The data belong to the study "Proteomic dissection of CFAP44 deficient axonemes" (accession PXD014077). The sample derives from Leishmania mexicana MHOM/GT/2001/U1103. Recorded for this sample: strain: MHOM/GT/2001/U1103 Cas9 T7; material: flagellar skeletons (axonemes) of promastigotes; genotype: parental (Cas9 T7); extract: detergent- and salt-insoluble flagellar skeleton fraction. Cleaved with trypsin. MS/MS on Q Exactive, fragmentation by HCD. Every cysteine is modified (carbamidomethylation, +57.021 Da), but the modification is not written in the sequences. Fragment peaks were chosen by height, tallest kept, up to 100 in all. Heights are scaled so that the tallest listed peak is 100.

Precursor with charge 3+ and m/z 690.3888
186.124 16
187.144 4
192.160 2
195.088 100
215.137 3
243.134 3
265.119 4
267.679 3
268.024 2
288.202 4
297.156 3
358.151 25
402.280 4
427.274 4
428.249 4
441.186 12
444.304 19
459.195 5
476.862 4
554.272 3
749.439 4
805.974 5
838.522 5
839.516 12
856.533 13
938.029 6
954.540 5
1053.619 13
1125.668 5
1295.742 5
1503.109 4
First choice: GHYTIGKEIVDLALDRIR
Confidence: 0.90
Modified residues: none
Formula: C92H153N27O27
Monoisotopic mass: 2068.1429 Da
Explained intensity: 91%
Measured neutral mass: 2068.145 Da
Stretches of unproven order: G1-H2, G6-D11, L12-D15, I17-R18
Explained peaks: 186.124 GK internal, 187.144 TI-CO internal, 195.088 b2, 215.137 TI internal, 243.134 EI internal, 265.119 YT internal, 288.202 y2, 358.151 b3, 427.274 y3-NH3, 428.249 IGKE internal, 441.186 b4-H2O, 444.304 y3, 459.195 b4, 554.272 b5-H2O, 749.439 y13++, 805.974 y14++, 838.522 y7-H2O, 839.516 y7-NH3, 856.533 y7, 938.029 y16++, 954.540 y8-NH3, 1053.619 y9-NH3, 1295.742 y11-NH3